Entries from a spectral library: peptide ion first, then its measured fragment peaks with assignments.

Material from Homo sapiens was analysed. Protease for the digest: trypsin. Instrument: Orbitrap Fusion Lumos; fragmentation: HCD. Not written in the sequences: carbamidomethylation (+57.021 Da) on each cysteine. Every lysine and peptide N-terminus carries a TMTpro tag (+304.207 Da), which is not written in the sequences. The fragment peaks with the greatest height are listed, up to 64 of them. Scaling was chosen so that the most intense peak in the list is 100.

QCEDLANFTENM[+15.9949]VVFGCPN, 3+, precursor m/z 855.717
110.071 2
120.081 7 imm F
136.076 4
159.092 2
175.119 2
178.403 2
178.408 100
213.087 7 y2-NH3
230.114 56 y2
230.170 4
233.180 2
262.086 4 internal NM[+15.9949]
305.215 4 intact tag
323.225 5
328.151 2
361.154 2 internal NM[+15.9949]V
365.128 2 internal FGC
372.134 2 y3-H2O
373.119 2 y3-NH3
390.144 2 y3
391.128 2 internal ENM[+15.9949]
404.283 2
406.263 2
419.192 2
422.208 2
433.274 7 b1
440.283 2
451.321 8
475.733 2
492.178 2 internal TENM[+15.9949]
511.252 4
593.305 3 b2
641.808 7
641.851 2
683.824 2
711.625 2
722.348 3 b3
747.850 2
764.453 3
790.448 2
805.362 2
824.018 3
837.375 21 b4
843.409 2
846.880 2
878.387 5
882.419 2
887.394 17
917.485 9
929.274 2
950.460 12 b5
1007.475 2
1021.497 18 b6
1135.539 13 b7
1148.613 2
1254.614 2 a8
1282.610 6 b8
1365.646 2 b9-H2O
1383.658 3 b9
1512.699 4 b10
1551.782 2
1554.797 2
1626.751 2 b11
1821.347 3
Confidence in the match: firm